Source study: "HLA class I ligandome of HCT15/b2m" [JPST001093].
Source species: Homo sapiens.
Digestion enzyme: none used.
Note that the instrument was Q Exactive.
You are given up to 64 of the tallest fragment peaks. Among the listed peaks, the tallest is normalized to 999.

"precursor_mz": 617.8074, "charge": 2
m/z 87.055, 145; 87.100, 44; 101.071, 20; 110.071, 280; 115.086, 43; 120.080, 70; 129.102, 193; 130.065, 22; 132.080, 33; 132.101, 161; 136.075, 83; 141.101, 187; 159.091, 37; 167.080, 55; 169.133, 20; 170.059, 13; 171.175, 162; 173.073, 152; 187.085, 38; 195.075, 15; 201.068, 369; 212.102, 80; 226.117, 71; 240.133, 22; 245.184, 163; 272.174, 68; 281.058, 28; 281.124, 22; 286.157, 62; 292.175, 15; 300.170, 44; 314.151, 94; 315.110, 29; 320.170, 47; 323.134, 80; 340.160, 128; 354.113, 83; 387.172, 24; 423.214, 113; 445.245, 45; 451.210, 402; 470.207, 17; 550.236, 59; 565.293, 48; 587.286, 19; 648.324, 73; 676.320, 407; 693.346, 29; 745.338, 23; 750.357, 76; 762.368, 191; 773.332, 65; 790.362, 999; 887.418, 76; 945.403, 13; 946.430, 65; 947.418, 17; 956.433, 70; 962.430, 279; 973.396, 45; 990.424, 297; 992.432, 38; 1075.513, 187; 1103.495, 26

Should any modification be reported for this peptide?
No, nothing to report.

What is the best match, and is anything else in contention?
RYMPQNPCII
Assignment confidence: 99%
Other contenders: none found

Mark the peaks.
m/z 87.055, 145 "imm N"; 87.100, 44 "?"; 101.071, 20 "imm Q"; 110.071, 280 "?"; 115.086, 43 "?"; 120.080, 70 "?"; 129.102, 193 "?"; 130.065, 22 "?"; 132.080, 33 "?"; 132.101, 161 "y1"; 136.075, 83 "imm Y"; 141.101, 187 "?"; 159.091, 37 "?"; 167.080, 55 "?"; 169.133, 20 "?"; 170.059, 13 "?"; 171.175, 162 "?"; 173.073, 152 "int PC-CO"; 187.085, 38 "?"; 195.075, 15 "?"; 201.068, 369 "int PC"; 212.102, 80 "int NP"; 226.117, 71 "int PQ"; 240.133, 22 "?"; 245.184, 163 "y2"; 272.174, 68 "?"; 281.058, 28 "?"; 281.124, 22 "?"; 286.157, 62 "?"; 292.175, 15 "a2"; 300.170, 44 "?"; 314.151, 94 "int PCI"; 315.110, 29 "int NPC"; 320.170, 47 "b2"; 323.134, 80 "?"; 340.160, 128 "int PQN"; 354.113, 83 "?"; 387.172, 24 "b6-NH3 2+"; 423.214, 113 "a3"; 445.245, 45 "y4"; 451.210, 402 "b3"; 470.207, 17 "?"; 550.236, 59 "?"; 565.293, 48 "?"; 587.286, 19 "?"; 648.324, 73 "a5"; 676.320, 407 "b5"; 693.346, 29 "?"; 745.338, 23 "?"; 750.357, 76 "?"; 762.368, 191 "a6"; 773.332, 65 "b6-NH3"; 790.362, 999 "b6"; 887.418, 76 "b7"; 945.403, 13 "?"; 946.430, 65 "?"; 947.418, 17 "?"; 956.433, 70 "?"; 962.430, 279 "a8"; 973.396, 45 "b8-NH3"; 990.424, 297 "b8"; 992.432, 38 "?"; 1075.513, 187 "?"; 1103.495, 26 "?"